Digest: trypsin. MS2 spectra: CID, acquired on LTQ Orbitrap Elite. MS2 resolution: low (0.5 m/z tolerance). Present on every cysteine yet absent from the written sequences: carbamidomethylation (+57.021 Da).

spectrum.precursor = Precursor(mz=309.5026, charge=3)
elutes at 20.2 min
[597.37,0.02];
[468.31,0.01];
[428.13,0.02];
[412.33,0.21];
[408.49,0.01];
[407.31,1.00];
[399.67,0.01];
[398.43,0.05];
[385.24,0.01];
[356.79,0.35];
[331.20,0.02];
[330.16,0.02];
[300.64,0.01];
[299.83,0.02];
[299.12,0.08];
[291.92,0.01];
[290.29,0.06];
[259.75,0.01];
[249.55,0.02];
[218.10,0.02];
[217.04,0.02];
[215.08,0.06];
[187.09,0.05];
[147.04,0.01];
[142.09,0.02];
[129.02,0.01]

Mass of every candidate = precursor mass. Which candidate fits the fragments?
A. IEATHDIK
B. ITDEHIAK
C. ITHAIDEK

Option B: ITDEHIAK.

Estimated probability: 0.99
What each peak is: 187.09 = a2; 215.08 = b2; 299.12 = y5²⁺ or b5²⁺; 330.16 = b3; 356.79 = y6²⁺; 407.31 = y7²⁺; 468.31 = y4